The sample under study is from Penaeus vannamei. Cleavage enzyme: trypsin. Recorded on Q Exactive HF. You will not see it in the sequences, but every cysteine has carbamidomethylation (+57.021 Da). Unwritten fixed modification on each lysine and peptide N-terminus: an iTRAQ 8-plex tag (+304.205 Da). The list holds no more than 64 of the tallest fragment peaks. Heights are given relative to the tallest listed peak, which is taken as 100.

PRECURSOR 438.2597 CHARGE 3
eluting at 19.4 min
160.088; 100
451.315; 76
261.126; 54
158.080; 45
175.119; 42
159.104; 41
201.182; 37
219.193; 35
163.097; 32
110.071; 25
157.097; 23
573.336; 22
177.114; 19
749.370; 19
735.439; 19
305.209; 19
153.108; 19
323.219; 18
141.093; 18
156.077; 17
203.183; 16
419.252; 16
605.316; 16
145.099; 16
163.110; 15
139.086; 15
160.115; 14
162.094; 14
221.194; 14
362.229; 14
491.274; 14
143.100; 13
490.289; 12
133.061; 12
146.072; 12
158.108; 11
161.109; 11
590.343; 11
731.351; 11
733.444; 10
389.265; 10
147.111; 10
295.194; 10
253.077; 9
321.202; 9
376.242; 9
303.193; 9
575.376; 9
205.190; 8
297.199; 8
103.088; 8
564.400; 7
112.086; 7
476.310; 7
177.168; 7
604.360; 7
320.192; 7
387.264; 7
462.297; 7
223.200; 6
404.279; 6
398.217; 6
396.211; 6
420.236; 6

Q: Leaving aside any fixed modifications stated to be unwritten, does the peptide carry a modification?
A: No.

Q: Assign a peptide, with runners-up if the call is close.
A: GGADSGLK
Match probability: 98%

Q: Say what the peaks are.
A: cleaved tag (305.209) | b1 (362.229) | b2 (419.252) | y1 (451.315) | a3 (462.297) | b3 (490.289) | y2 (564.400) | b4 (605.316) | b6-H2O (731.351) | b6 (749.370)

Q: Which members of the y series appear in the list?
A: y1 and y2.

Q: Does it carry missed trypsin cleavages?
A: No site was missed.

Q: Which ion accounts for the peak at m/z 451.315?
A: The peak at m/z 451.315 is y1: the last residue (K), charge 1+.